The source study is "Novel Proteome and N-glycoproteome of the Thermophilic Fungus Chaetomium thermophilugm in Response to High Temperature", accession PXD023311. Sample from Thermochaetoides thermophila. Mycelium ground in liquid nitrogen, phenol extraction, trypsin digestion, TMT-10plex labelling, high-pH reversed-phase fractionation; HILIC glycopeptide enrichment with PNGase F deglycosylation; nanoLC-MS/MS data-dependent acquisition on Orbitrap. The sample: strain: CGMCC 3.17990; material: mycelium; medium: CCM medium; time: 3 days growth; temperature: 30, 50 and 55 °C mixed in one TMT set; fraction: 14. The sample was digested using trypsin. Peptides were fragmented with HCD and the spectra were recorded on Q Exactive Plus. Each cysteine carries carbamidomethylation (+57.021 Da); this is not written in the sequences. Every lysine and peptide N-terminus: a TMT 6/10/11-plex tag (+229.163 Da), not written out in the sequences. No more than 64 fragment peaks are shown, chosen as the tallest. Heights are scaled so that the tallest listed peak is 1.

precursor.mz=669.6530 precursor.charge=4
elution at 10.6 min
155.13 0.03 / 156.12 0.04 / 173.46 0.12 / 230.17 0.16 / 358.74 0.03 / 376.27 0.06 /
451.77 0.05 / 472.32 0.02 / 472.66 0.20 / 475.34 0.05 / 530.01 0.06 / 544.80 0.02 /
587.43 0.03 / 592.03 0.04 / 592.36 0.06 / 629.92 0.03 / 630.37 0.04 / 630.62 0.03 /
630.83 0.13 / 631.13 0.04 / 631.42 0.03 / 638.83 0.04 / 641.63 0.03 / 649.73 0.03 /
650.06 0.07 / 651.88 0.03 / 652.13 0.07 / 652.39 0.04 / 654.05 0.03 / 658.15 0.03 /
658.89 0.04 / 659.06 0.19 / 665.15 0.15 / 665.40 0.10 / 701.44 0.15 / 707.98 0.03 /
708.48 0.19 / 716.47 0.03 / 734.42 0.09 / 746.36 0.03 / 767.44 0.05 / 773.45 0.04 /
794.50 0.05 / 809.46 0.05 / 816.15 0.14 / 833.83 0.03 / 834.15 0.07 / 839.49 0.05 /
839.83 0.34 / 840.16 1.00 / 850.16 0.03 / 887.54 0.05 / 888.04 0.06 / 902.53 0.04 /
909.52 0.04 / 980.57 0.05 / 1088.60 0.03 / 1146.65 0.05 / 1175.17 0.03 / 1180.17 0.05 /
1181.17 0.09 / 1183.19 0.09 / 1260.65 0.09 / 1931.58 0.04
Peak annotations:
- intact tag, 230.17
- b2(2+), 358.74
- y1, 376.27
- b4(2+), 451.77
- y6(3+), 472.66
- y2, 475.34
- y8(3+), 530.01
- b6(2+), 544.80
- b1, 587.43
- y10(3+), 592.03
- y10(3+) isotope, 592.36
- b8(2+), 630.83
- y12(3+), 654.05
- b10(3+), 659.06
- prec-H2O(4+), 665.15
- prec-NH3(4+), 665.40
- y4, 701.44
- y6(2+), 708.48
- b2, 716.47
- b12(3+), 734.42
- b13(3+), 767.44
- y8(2+), 794.50
- b9(2+), 809.46
- y10(2+), 887.54
- y10(2+) isotope, 888.04
- b4, 902.53
- y12(2+), 980.57
- b6, 1088.60
- b8, 1260.65
Peptide: KEGEGEGDKKPEVK [confident]
Mods: only the fixed ones; Calculated mass: 2674.5880 Da; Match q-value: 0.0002; Protein: Polyadenylate-binding protein (CTHT_0042990, G0SAP2); Position in protein: 411-424; Species: Chaetomium thermophilum; Precursor neutral mass: 2674.583 Da